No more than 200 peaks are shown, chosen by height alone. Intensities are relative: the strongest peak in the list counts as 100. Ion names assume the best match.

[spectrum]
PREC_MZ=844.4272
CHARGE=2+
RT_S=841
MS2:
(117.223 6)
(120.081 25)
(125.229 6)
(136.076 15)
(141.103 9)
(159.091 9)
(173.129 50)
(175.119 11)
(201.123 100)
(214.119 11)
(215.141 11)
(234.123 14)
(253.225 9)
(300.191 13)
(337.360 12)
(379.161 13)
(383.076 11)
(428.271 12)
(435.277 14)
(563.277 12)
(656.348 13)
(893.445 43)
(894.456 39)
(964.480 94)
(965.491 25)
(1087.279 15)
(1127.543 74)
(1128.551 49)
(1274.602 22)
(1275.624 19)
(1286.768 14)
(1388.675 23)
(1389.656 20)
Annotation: 175.12 y1+ | 435.28 y3+ | 893.45 y7+ | 964.48 y8+ | 1127.54 y9+ | 1274.60 y10+ | 1388.68 y11+ | 201.12 b2+ | 300.19 b3+ | 173.13 a2+ | 214.12 VN internal | 120.08 imm. F | 136.08 imm. Y | 894.46 y7+ isotope | 965.49 y8+ isotope | 1128.55 y9+ isotope | 1275.62 y10+ isotope | 1389.66 y11+ isotope
Best candidate: SLVNFYASNQEFIR
Certainty: very high
PTMs: none
Elemental formula: C77H114N20O23
Calculated mass: 1686.8366 Da
Mass error: +1.9 ppm
Intensity explained: 80%
Cleavages seen: 8 of 13
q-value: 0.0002
Source protein: DNA ligase (ligA, O25336)
Taxon: Helicobacter pylori
Precursor neutral mass: 1686.840 Da
Order not shown by the fragments: S1-L2, S8-E11, F12-I13

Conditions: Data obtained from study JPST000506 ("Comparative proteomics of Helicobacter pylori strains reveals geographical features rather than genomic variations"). Experimental condition: organism: Helicobacter pylori. The protease here was trypsin.